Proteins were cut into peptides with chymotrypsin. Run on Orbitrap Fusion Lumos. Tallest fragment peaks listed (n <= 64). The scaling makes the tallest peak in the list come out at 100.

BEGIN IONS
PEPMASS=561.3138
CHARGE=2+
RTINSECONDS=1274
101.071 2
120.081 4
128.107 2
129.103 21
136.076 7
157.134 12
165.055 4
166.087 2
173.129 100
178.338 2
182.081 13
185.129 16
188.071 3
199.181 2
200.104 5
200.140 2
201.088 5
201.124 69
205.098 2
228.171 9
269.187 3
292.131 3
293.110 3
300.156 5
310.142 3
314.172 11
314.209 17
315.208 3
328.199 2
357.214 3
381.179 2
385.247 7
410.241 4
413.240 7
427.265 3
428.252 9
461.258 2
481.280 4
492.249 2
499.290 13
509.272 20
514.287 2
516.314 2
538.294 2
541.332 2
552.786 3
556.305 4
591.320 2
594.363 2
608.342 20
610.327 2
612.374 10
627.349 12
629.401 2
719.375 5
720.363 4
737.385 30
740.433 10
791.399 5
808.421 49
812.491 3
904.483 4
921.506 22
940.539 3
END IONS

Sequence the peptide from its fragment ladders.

Neutral mass 1120.613 Da (precursor m/z 561.3138, 2+).

y ions read from the C-terminal end; the starting point is water plus a proton (19.018):
y1 182.081: +163.063 = Y
y2 310.142: +128.061 = Q
y3 381.179: +71.037 = A
y4 509.272: +128.093 = K
y5 608.342: +99.070 = V
y6 737.385: +129.043 = E
y7 808.421: +71.036 = A
y8 921.506: +113.085 = L/I
MH+ minus the last y ion: 200.11 = a gap consistent with L/I + S, or T + V

b series, read from the N-terminus, starting from a proton (1.007):
b2 201.124: +200.117 = a gap consistent with L/I + S, or T + V
b3 314.209: +113.085 = L/I
b4 385.247: +71.038 = A
b5 514.287: +129.040 = E
b ion 812.491: +298.204 = unidentified residues
Last b ion to whole peptide (MH+, less water): 291.12 = a gap consistent with Q + Y

These steps get as far as [200.117 Da]LAEVKAQY, leaving the gaps open. I and L are not distinguished.

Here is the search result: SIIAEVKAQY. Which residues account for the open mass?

Gap 200.117 -> SI (200.116)
The peptide's calculated mass is 1120.613 Da.

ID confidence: 0.99
Identified fragments: 101.071 is imm. Q, 136.076 is imm. Y, 157.134 is internal-IA-CO, 173.129 is a2, 182.081 is y1, 185.129 is internal-IA, 200.104 is internal-AQ, 200.140 is internal-KA, 201.088 is internal-AE, 201.124 is b2, 228.171 is internal-VK, 292.131 is y2-H2O, 300.156 is internal-AEV, 310.142 is y2, 314.172 is internal-IAE, 314.209 is b3, 328.199 is internal-KAQ, 357.214 is internal-EVK, 381.179 is y3, 385.247 is b4, 413.240 is internal-IAEV, 427.265 is internal-VKAQ, 428.252 is internal-AEVK, 461.258 is y8++, 492.249 is y4-NH3, 509.272 is y4, 514.287 is b5, 591.320 is y5-NH3, 608.342 is y5, 719.375 is y6-H2O, 720.363 is y6-NH3, 737.385 is y6, 791.399 is y7-NH3, 808.421 is y7, 812.491 is b8, 904.483 is y8-NH3, 921.506 is y8